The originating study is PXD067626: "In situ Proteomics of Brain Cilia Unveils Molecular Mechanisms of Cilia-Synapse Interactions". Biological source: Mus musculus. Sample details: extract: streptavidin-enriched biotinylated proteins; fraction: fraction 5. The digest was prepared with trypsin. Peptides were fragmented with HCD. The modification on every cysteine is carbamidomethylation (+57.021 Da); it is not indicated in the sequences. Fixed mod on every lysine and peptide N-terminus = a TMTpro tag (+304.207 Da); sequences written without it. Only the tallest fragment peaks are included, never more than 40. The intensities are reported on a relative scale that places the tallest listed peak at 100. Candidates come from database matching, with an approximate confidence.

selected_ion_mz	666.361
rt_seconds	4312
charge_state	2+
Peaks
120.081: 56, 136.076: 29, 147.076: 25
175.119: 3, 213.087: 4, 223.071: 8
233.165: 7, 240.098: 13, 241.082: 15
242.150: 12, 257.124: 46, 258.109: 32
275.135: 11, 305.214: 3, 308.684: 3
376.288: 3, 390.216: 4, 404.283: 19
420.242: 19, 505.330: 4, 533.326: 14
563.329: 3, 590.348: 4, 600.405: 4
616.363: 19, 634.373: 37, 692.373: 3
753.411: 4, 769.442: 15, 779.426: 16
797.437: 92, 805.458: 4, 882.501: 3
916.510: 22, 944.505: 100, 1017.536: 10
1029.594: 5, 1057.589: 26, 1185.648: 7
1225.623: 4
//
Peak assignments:
m/z 147.076: y1
m/z 275.135: y2
m/z 420.242: b1
m/z 533.326: b2
m/z 634.373: b3
m/z 797.437: b4
m/z 944.505: b5
m/z 1057.589: b6
m/z 1185.648: b7
m/z 257.124: y2-H2O
m/z 258.109: y2-NH3
m/z 616.363: b3-H2O
m/z 779.426: b4-H2O
m/z 505.330: a2
m/z 769.442: a4
m/z 916.510: a5
m/z 1029.594: a6
m/z 242.150: internal IQ
m/z 120.081: immonium F
m/z 136.076: immonium Y
m/z 305.214: whole tag
Proposed peptide: DITYFIQQ, probability 99%
Modified residues: only the fixed ones
Molecular formula: C56[13C]7H95N11[15N]2O18
Theoretical neutral mass: 1330.7094 Da
Matched intensity: 83%
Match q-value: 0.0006
Measured neutral mass: 1330.707 Da
Peptide ends: one end was not made by the enzyme